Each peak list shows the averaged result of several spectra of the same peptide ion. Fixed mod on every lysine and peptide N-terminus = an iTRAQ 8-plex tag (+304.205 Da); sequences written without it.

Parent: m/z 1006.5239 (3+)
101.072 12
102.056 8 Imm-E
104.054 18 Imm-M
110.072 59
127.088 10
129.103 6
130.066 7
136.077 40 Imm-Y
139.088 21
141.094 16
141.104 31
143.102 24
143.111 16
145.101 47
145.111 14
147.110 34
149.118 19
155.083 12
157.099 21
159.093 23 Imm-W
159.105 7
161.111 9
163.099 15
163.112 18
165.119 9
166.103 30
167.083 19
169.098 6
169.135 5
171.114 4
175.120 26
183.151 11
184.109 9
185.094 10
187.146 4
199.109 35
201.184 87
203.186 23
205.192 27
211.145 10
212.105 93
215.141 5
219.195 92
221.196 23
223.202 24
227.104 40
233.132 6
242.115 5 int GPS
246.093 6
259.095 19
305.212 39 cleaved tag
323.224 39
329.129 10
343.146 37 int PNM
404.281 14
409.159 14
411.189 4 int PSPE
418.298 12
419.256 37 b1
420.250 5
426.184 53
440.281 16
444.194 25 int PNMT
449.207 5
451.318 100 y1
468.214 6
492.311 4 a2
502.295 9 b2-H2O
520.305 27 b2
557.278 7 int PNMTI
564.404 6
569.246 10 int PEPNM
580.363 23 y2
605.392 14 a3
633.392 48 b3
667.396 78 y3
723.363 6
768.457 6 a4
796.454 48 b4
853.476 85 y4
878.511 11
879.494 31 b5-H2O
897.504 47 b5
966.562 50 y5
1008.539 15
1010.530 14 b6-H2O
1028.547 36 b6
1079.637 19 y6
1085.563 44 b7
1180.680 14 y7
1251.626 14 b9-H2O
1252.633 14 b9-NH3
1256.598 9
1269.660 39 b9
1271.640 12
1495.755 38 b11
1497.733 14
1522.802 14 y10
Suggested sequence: NTLYTMGPSPEPNMTILWSEK (almost certain)
Mods: only the fixed ones
Share of listed intensity explained: 46%
Cleavages seen: 16 of 20
Stretches of unproven order: P8-S9, P10-E11, P12-M14

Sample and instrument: The sample was taken from Escherichia coli. Fragmentation by HCD.